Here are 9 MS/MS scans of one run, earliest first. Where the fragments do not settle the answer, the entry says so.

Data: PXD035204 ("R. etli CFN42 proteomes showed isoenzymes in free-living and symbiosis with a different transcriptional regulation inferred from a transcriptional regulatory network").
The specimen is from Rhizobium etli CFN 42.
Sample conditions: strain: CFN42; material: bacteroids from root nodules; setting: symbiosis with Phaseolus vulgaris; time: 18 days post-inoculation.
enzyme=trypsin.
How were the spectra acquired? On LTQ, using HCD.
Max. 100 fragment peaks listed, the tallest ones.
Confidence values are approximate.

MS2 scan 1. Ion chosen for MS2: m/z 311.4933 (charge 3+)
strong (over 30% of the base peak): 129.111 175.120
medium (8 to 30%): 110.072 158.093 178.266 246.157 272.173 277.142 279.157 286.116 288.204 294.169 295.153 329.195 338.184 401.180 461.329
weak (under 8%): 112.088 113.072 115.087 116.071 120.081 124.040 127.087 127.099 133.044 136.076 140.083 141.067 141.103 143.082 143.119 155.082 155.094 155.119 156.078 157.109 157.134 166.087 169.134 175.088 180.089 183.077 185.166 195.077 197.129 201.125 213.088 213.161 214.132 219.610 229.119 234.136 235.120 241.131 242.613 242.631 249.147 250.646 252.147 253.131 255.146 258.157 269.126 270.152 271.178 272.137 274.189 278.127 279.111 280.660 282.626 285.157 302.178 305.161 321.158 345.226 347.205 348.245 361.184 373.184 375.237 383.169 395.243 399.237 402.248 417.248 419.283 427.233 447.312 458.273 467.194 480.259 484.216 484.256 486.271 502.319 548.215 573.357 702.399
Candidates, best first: {"RDEM[+15.9949]IPR": "95%"}
Calculated monoisotopic mass: 931.4546 Da
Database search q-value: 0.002
Explained peaks: 175.120 is y1, 272.173 is y2, 158.093 is y1-NH3, 401.180 is b3, 157.109 is y1-H2O, 272.137 is b2, 373.184 is a3, 112.088 is Imm-R-NH3, 484.216 is b4-CH4SO, 255.146 is y2-NH3, 383.169 is b3-H2O, 548.215 is b4

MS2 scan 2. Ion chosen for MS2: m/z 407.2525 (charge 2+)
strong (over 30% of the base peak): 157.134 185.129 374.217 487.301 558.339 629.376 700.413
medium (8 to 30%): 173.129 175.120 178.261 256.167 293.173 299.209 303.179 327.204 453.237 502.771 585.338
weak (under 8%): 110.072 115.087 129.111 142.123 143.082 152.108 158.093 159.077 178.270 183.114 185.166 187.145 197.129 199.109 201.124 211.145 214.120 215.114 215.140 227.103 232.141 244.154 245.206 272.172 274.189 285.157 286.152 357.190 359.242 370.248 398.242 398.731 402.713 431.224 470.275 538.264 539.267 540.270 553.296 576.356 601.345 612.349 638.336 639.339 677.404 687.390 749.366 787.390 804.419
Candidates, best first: {"IAAAIAAGR": "65%", "LAAAIAAGR": "35%"}
Explained peaks for the first candidate: 629.376 is y7, 700.413 is y8, 185.129 is b2, 374.217 is y4, 157.134 is a2, 487.301 is y5, 558.339 is y6, 256.167 is b3, 327.204 is b4, 175.120 is y1, 303.179 is y3, 299.209 is a4, 214.120 is AAA internal, 143.082 is AA internal, 357.190 is y4-NH3, 115.087 is AA-CO internal, 286.152 is y3-NH3, 215.114 is y2-NH3, 232.141 is y2, 158.093 is y1-NH3, 244.154 is y5 2+, 470.275 is y5-NH3, 612.349 is y7-NH3

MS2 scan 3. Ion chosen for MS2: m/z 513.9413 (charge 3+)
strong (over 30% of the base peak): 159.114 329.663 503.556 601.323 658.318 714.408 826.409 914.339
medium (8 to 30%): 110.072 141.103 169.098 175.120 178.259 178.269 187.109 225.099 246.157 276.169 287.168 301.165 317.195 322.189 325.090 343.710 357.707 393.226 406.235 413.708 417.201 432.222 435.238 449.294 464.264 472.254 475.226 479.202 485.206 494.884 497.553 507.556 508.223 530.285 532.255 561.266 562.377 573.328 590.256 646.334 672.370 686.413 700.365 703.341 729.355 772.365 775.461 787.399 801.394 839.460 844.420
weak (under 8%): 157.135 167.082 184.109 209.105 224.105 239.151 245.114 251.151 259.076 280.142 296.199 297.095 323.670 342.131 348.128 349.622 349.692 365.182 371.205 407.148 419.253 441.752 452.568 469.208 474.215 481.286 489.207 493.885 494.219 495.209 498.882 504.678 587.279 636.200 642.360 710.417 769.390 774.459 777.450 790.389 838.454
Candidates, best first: {"LAHAAHLPAPEDAAR": "99%"}
Calculated monoisotopic mass: 1538.7954 Da
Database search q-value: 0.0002
Explained peaks: 658.318 is y6, 826.409 is y8, 329.663 is y6 2+, 601.323 is b6, 714.408 is b7, 175.120 is y1, 413.708 is y8 2+, 301.165 is b6 2+, 729.355 is y7, 573.328 is a6, 169.098 is PA internal, 246.157 is y2, 357.707 is b7 2+, 141.103 is PA-CO internal, 464.264 is b5, 432.222 is y4, 561.266 is y5, 110.072 is Imm-H, 317.195 is y3, 393.226 is b4, 686.413 is a7, 322.189 is b3, 417.201 is HAAH internal, 406.235 is b8 2+, 209.105 is AH internal, 280.142 is AHA internal, 157.135 is a2, 441.752 is b9 2+, 452.568 is y13 3+, 342.131 is PED internal, 251.151 is HL internal, 365.182 is y7 2+

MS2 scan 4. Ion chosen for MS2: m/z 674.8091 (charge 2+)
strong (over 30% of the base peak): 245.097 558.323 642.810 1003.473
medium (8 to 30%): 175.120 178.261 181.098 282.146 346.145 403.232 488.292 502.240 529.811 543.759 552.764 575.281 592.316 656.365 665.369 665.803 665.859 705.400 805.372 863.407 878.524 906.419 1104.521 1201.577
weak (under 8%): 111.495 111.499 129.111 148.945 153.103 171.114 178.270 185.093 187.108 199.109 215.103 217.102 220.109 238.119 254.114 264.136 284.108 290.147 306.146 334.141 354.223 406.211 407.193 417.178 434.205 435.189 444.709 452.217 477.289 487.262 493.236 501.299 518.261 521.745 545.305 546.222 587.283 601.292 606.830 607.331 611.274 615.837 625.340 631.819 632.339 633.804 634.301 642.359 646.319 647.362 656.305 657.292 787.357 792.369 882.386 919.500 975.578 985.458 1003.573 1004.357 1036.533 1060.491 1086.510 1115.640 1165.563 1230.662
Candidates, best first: {"M[+15.9949]PTPTETGDIDR": "99%"}
Calculated monoisotopic mass: 1347.5976 Da
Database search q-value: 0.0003
Explained peaks: 1003.473 is y9, 245.097 is b2, 642.810 is p-CH4SO 2+, 502.240 is y9 2+, 181.098 is b2-CH4SO, 175.120 is y1, 543.759 is y10-H2O 2+, 1104.521 is y10, 346.145 is b3, 906.419 is y8, 403.232 is y3, 575.281 is y5, 805.372 is y7, 552.764 is y10 2+, 282.146 is b3-CH4SO, 665.803 is p-H2O 2+, 1201.577 is y11, 199.109 is PT internal, 1086.510 is y10-H2O, 601.292 is y11 2+, 217.102 is a2, 171.114 is PT-CO internal, 985.458 is y9-H2O, 882.386 is b9-CH4SO, 787.357 is y7-H2O, 444.709 is y8-H2O 2+, 518.261 is y4, 290.147 is y2, 493.236 is y9-H2O 2+

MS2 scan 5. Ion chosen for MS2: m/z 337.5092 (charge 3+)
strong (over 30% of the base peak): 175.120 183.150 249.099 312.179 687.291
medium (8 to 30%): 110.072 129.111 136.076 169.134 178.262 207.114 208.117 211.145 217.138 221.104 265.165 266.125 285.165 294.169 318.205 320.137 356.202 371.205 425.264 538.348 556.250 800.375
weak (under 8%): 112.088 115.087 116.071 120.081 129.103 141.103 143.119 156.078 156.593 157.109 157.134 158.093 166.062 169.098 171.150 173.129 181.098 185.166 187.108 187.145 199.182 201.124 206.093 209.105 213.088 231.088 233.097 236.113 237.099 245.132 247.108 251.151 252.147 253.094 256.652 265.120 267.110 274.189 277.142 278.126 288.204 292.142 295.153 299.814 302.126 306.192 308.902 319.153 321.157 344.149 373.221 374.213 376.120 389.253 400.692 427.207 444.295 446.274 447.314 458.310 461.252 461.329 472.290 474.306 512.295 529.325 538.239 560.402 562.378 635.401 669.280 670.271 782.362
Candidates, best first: {"IPLMEDHR": "99%"}
Calculated monoisotopic mass: 1009.5015 Da
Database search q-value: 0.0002
Explained peaks: 312.179 is y2, 175.120 is y1, 183.150 is a2, 687.291 is y5, 556.250 is y4, 800.375 is y6, 211.145 is b2, 110.072 is Imm-H, 217.138 is LM-CO internal, 294.169 is y2-H2O, 427.207 is y3, 158.093 is y1-NH3, 344.149 is y5 2+, 295.153 is y2-NH3, 299.814 is y7 3+, 156.593 is y2 2+, 400.692 is y6 2+, 538.239 is y4-H2O, 112.088 is Imm-R-NH3, 669.280 is y5-H2O, 157.109 is y1-H2O, 245.132 is LM internal, 253.094 is DH internal, 670.271 is y5-NH3, 376.120 is MED internal, 782.362 is y6-H2O

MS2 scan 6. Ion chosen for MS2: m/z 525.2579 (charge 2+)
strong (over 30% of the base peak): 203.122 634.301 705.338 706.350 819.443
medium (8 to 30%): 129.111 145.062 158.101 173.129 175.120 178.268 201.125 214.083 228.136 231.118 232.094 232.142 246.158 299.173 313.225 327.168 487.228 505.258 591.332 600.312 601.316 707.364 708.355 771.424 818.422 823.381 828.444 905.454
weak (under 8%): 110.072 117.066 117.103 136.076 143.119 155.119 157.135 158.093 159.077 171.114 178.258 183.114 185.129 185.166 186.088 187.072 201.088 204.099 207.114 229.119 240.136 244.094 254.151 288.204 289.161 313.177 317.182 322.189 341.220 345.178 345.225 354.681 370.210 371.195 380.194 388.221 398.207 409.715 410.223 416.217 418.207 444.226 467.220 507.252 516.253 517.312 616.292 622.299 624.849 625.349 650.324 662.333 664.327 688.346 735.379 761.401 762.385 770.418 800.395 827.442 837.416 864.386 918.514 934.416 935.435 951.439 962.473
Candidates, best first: {"SGSLAEC[+57.0215]LGR": "99%"}
Calculated monoisotopic mass: 1048.4971 Da
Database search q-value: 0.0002
Explained peaks: 705.338 is y6, 634.301 is y5, 232.094 is b3, 505.258 is y4, 818.422 is y7, 175.120 is y1, 214.083 is b3-H2O, 327.168 is b4-H2O, 232.142 is y2, 145.062 is b2, 905.454 is y8, 398.207 is b5-H2O, 345.225 is y3, 204.099 is a3, 444.226 is y8-H2O 2+, 317.182 is a4, 388.221 is a5, 117.066 is a2, 345.178 is b4, 409.715 is y7 2+, 616.292 is y5-H2O, 516.253 is p-H2O 2+, 158.093 is y1-NH3, 962.473 is y9, 416.217 is b5

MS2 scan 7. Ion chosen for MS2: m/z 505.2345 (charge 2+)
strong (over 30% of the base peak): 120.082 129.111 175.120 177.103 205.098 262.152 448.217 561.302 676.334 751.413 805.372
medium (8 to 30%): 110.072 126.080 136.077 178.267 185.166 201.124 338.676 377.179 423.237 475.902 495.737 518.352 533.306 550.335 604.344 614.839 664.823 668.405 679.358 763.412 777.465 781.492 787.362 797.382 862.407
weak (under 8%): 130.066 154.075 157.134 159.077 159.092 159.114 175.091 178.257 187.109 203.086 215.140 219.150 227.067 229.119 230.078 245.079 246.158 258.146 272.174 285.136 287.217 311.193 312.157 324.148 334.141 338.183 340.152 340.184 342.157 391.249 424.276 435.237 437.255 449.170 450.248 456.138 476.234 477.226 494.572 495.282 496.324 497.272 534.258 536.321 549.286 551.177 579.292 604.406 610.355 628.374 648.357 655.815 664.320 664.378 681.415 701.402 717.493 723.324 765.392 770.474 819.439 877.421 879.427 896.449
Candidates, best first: {"GFEDIADSR": "99%"}
Calculated monoisotopic mass: 1008.4512 Da
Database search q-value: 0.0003
Explained peaks: 177.103 is a2, 676.334 is y6, 805.372 is y7, 262.152 is y2, 120.082 is Imm-F, 448.217 is y4, 205.098 is b2, 561.302 is y5, 175.120 is y1, 201.124 is DI-CO internal, 377.179 is y3, 787.362 is y7-H2O, 334.141 is b3, 229.119 is DI internal, 449.170 is b4, 245.079 is ED internal, 227.067 is ED-H2O internal

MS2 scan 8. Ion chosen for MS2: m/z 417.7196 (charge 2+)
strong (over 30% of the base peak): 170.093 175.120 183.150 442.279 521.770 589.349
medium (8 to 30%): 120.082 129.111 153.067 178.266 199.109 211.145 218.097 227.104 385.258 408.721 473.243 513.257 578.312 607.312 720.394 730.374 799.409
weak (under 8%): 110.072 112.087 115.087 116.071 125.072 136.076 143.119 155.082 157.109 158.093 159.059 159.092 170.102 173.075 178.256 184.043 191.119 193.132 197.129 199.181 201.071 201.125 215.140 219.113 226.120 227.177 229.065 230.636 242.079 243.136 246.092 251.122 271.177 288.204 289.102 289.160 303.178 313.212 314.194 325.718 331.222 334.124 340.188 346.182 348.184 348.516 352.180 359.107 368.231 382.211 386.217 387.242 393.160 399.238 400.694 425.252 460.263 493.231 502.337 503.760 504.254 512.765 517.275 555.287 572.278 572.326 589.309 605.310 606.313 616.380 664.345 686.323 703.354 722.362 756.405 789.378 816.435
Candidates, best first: {"NMFGPIR": "99%"}
Calculated monoisotopic mass: 833.4218 Da
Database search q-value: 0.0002
Explained peaks: 589.349 is y5, 442.279 is y4, 175.120 is y1, 218.097 is a2, 120.082 is Imm-F, 385.258 is y3, 720.394 is y6, 246.092 is b2, 288.204 is y2, 368.231 is y3-NH3, 229.065 is b2-NH3, 158.093 is y1-NH3, 572.326 is y5-NH3, 425.252 is y4-NH3, 393.160 is b3, 112.087 is Imm-R-NH3, 157.109 is y1-H2O, 271.177 is y2-NH3

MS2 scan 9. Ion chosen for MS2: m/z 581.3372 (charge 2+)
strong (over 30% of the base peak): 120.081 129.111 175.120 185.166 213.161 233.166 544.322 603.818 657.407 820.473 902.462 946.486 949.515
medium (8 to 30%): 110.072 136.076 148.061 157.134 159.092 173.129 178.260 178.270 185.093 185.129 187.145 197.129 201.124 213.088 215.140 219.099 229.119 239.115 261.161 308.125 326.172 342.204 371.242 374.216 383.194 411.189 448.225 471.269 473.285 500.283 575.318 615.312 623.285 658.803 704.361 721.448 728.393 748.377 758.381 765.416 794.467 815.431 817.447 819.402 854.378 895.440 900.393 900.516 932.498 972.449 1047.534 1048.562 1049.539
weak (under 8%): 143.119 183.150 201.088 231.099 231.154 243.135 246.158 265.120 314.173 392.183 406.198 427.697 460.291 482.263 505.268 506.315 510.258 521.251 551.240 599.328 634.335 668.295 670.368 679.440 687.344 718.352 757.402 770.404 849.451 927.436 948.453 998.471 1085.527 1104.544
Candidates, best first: {"IVEYLAVQAR": "99%"}
Calculated monoisotopic mass: 1160.6554 Da
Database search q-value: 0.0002
Explained peaks: 949.515 is y8, 185.166 is a2, 544.322 is y5, 820.473 is y7, 213.161 is b2, 175.120 is y1, 657.407 is y6, 136.076 is Imm-Y, 473.285 is y4, 342.204 is b3, 374.216 is y3, 246.158 is y2, 392.183 is VEY internal, 406.198 is EYL internal, 505.268 is b4